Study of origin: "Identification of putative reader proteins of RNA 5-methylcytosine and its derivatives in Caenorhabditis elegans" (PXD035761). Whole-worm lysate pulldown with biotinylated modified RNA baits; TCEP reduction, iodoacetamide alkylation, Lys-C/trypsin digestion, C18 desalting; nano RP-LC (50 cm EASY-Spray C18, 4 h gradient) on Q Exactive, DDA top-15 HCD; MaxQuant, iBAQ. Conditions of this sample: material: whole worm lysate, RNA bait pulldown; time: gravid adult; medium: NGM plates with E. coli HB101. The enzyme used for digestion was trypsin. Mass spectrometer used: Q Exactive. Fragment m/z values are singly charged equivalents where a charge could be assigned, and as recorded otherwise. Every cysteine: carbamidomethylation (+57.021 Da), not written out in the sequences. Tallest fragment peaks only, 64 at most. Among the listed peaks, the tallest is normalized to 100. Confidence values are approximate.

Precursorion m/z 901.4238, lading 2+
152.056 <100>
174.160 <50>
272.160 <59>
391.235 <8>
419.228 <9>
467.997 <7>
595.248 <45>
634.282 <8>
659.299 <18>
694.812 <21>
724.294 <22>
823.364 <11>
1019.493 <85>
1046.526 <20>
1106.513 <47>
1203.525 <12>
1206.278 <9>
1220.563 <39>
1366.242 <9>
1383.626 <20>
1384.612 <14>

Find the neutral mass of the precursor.
That works out to 1800.833 Da: (m/z − 1.00728) × 2.

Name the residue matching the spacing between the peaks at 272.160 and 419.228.
Difference 147.068, in line with phenylalanine (F) (residue mass 147.068).

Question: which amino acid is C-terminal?
K, that is, lysine.

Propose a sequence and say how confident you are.
#1 TGLFYNSPVVEGCSGSK - 99%

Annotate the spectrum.
b(3)+ 272.160; a(4)+ 391.235; b(4)+ 419.228; y(6)+ 595.248; y(7)+ 724.294; y(8)+ 823.364; y(10)+ 1019.493; y(11)+ 1106.513; y(12)-NH3+ 1203.525; y(12)+ 1220.563; y(13)+ 1383.626

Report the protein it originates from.
EGF domain-specific O-linked N-acetylglucosamine transferase (CELE_H12D21.10, Q9XTX0), residues 304 to 320.

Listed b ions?
b3 and b4.

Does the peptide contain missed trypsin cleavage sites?
No site was missed.

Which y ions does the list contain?
y6, y7, y8, y10, y11, y12 and y13.